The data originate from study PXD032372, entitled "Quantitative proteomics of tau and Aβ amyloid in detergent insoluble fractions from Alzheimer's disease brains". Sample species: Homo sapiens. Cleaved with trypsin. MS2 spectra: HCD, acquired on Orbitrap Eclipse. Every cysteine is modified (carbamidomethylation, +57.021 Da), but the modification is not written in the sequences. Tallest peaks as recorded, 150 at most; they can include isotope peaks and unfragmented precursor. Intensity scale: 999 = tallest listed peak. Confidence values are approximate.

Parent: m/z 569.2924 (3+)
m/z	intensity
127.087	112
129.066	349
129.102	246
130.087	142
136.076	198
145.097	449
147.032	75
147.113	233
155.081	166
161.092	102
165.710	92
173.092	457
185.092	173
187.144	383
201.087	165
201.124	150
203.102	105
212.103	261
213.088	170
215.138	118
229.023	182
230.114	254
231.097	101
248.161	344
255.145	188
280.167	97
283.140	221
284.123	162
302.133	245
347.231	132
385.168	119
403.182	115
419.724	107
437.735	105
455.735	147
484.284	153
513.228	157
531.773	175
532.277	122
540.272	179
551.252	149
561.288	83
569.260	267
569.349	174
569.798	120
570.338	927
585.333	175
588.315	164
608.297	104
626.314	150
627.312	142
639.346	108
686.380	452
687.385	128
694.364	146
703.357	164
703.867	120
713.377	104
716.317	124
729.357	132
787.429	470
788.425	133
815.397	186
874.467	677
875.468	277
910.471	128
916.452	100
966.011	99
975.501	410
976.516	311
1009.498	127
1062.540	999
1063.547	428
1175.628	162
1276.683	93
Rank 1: GATAETLSTSTTTHVTK, probability 0.99
Mods: none | Molecular formula: C70H120N20O29 | Calculated mass: 1704.8530 Da | Explained intensity: 67% | Taxon: Homo sapiens | Measured neutral mass: 1704.855 Da | Residues the ladder does not order: G1-A2
Fragment matches: b(2) 129.066; y(1)-H2O 129.102; y(1)-NH3 130.087; int AT-CO 145.097; y(1) 147.113; int AT-H2O 155.081; int AT 173.092; int TT-H2O 185.092; int TL-CO 187.144; int AE 201.087; int LS 201.124; int TT 203.102; b(3)-H2O 212.103; int ET-H2O 213.088; int TL 215.138; b(3) 230.114; int ET 231.097; y(2) 248.161; b(4)-H2O 283.140; int TAE-H2O 284.123; int TAE 302.133; y(3) 347.231; int TAET 403.182; y(8) 2+ 437.735; y(4) 484.284; b(6)-H2O 513.228; y(10) 2+ 531.773; y(10) 2+ iso1 532.277; y(5) 585.333; y(11) 2+ 588.315; b(7)-H2O 626.314; y(6) 686.380; y(6) iso1 687.385; y(13)-H2O 2+ 694.364; y(13) 2+ 703.357; y(7) 787.429; y(8) 874.467; y(8) iso1 875.468; y(9) 975.501; y(10) 1062.540; y(10) iso1 1063.547; y(11) 1175.628; y(12) 1276.683